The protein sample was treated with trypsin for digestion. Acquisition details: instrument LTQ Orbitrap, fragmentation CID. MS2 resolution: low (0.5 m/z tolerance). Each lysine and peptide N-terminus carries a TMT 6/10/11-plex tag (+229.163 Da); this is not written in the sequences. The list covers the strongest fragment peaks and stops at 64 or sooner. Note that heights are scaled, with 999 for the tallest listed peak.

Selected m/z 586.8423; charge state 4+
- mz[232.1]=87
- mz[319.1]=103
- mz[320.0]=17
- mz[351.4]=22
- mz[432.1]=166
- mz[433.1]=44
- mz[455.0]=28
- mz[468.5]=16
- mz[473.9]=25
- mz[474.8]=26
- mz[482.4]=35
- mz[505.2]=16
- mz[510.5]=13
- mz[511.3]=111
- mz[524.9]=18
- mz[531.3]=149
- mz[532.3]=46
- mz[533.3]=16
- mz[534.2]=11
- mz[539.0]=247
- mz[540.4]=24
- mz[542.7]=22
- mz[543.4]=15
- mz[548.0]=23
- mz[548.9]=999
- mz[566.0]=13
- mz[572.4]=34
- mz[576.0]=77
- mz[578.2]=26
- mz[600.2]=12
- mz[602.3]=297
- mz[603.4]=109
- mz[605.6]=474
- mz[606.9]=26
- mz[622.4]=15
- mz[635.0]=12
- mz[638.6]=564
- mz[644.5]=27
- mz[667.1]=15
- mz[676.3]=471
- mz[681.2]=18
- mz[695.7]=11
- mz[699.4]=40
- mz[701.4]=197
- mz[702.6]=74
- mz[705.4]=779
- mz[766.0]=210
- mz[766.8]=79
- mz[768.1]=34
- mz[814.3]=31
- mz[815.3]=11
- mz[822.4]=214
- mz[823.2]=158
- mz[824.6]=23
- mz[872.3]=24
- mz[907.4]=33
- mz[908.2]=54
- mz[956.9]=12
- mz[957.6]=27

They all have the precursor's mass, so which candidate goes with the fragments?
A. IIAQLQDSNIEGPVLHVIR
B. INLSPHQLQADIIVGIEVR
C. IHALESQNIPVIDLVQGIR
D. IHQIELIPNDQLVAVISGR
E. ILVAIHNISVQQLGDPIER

Option D, IHQIELIPNDQLVAVISGR. Count the b and y ions that match: 5 for A, 4 for B, 3 for C, 17 for D and 1 for E.

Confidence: very high
Matched peaks: 232.1 -> y2+ +GR; 319.1 -> y3+ +S; 432.1 -> y4+ +I; 531.3 -> y5+ +V; 602.3 -> y6+ +A; 701.4 -> y7+ +V; 539.0 -> b7++; 644.5 -> b9++ +PN; 766.0 -> b11++ +DQ; 907.4 -> b14++ +LVA; 822.4 -> b12++ or a5+; 433.1 -> y4+ iso1; 532.3 -> y5+ iso1; 603.4 -> y6+ iso1; 702.6 -> y7+ iso1